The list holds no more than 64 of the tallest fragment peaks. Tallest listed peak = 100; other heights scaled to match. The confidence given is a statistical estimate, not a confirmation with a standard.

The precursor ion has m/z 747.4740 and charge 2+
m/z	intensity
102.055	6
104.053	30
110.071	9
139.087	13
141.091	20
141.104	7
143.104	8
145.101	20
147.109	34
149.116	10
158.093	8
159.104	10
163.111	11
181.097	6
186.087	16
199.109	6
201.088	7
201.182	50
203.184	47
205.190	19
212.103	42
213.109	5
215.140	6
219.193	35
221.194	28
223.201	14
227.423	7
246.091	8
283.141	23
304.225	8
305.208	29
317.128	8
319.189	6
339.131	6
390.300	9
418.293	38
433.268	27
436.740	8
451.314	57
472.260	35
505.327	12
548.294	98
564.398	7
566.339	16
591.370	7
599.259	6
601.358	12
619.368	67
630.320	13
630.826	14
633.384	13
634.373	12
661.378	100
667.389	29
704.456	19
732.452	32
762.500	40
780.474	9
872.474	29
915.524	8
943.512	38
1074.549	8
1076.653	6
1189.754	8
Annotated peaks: 451.314 y(1) +K(+304.21); 564.398 y(2) +I; 762.500 y(4) +PT; 1076.653 y(7) +SNI; 418.293 b(1) +(+304.21)-I; 505.327 b(2) +S; 619.368 b(3) +N; 732.452 b(4) +I; 601.358 b(3)-H2O; 390.300 a(1); 591.370 a(3); 704.456 a(4); 305.208 intact tag
Match: (+304.21)-ISNIPTIK(+304.21) (firm)
Modifications: an iTRAQ 8-plex tag on the N-terminus and an iTRAQ 8-plex tag on K8
Calculated mass: 1492.9438 Da
Precursor mass error: -7.0 ppm
Intensity explained: 25%
Backbone bonds with an ion: 6 of 7
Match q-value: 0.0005
Precursor neutral mass: 1492.933 Da
Order not shown by the fragments: P5-T6
Looks chimeric with: (+304.21)-QDLPNAMNAAEITDK(+304.21) [z=3] - 548.294 b(2); 566.339 y(2); 661.378 b(3); 667.389 y(3); 780.474 y(4); 872.474 b(5); 943.512 b(6); 1074.549 b(7)

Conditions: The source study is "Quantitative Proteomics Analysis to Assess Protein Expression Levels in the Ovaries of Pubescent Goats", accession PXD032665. Sampled organism(s): Capra hircus. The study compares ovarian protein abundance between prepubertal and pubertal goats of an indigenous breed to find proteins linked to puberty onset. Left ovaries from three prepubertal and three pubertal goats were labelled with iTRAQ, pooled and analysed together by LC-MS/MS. Experimental condition: strain: Anhui white goat; material: ovary; itraq mix: prepubertal and pubertal ovaries. enzyme=trypsin. The instrument was Q Exactive HF.